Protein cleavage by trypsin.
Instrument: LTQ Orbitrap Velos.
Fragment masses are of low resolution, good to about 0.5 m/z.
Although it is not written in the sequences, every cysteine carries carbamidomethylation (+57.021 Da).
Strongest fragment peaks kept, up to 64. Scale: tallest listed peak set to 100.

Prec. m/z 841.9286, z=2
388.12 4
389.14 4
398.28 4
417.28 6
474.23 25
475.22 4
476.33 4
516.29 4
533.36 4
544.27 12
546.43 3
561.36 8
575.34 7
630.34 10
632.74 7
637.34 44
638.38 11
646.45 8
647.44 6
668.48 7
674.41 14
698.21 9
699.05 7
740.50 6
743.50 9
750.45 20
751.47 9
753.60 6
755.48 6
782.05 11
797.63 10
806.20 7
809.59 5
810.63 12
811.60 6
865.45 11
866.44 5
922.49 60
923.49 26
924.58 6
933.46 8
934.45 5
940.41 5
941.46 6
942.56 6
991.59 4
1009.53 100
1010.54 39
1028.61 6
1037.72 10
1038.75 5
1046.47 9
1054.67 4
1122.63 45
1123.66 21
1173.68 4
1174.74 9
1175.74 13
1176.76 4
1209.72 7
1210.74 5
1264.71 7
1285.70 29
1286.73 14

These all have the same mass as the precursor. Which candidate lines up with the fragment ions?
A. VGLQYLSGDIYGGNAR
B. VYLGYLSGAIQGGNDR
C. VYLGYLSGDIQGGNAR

Answer A: VGLQYLSGDIYGGNAR. Count of matched b and y ions: 15 for A, 4 for B and 4 for C.

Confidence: confident, 99%
Annotation:
417.28 → y4
474.23 → y5 +G
637.34 → y6 +Y
750.45 → y7 +I
865.45 → y8 +D
922.49 → y9 +G
1009.53 → y10 +S
1122.63 → y11 +L
1285.70 → y12 +Y
398.28 → b4
561.36 → b5 +Y
674.41 → b6 +L
933.46 → b9 +SGD
1046.47 → b10 +I
1209.72 → b11 +Y
991.59 → y10-H2O
544.27 → b5-NH3
743.50 → b7-H2O
1028.61 → b10-H2O
533.36 → a5
646.45 → a6
475.22 → y5 13C
638.38 → y6 13C
751.47 → y7 13C
866.44 → y8 13C
923.49 → y9 13C
934.45 → b9 13C
1010.54 → y10 13C
1123.66 → y11 13C
1210.74 → b11 13C
1286.73 → y12 13C